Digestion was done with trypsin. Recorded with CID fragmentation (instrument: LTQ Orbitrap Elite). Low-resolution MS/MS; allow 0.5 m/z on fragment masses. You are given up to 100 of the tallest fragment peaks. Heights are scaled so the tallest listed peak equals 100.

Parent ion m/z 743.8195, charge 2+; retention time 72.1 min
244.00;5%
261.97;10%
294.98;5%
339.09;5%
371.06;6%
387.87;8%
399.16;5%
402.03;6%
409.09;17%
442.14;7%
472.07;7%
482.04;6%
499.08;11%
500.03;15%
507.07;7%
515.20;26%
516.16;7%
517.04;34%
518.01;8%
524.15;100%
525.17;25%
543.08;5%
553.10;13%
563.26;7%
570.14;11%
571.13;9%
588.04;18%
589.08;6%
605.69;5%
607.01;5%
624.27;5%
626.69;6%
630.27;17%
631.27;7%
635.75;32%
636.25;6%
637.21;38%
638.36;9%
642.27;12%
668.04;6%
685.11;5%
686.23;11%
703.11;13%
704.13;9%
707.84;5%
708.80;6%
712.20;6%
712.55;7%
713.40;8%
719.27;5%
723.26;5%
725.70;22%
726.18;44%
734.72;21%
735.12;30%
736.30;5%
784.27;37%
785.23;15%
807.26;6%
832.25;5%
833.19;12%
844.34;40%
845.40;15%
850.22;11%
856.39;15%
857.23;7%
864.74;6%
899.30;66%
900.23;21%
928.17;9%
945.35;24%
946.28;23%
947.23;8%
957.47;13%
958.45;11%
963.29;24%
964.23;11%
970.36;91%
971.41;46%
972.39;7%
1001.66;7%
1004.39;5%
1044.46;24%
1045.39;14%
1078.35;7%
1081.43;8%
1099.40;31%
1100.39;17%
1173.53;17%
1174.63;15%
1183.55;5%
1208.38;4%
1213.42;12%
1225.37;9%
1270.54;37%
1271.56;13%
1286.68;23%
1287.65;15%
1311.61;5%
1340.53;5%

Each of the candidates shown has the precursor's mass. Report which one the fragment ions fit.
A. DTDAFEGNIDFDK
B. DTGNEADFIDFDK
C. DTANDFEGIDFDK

DTGNEADFIDFDK, candidate B. Matched b and y ion counts: 14 for A, 22 for B and 16 for C.

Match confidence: very high, 99%
Fragment ions: y(2)-H2O (244.00); y(2) (261.97); b(4)-NH3 (371.06); y(3) (409.09); b(5)-H2O (499.08); b(5)-NH3 (500.03); y(4)-NH3 (507.07); b(5) (517.04); b(5) isotope (518.01); y(4) (524.15); y(4) isotope (525.17); b(6)-H2O (570.14); b(6) (588.04); b(6) isotope (589.08); y(11)^2+ (635.75); y(5) (637.21); y(5) isotope (638.36); b(7)-H2O (685.11); b(7) (703.11); prec-H2O^2+ (735.12); y(6) (784.27); y(6) isotope (785.23); b(8)-H2O (832.25); b(8)-NH3 (833.19); b(8) (850.22); y(7) (899.30); y(7) isotope (900.23); b(9)-H2O (945.35); b(9) (963.29); b(9) isotope (964.23); y(8) (970.36); y(8) isotope (971.41); b(10) (1078.35); y(9) (1099.40); y(9) isotope (1100.39); b(11)-NH3 (1208.38); y(10) (1213.42); b(11) (1225.37); y(11) (1270.54); y(11) isotope (1271.56); b(12) (1340.53)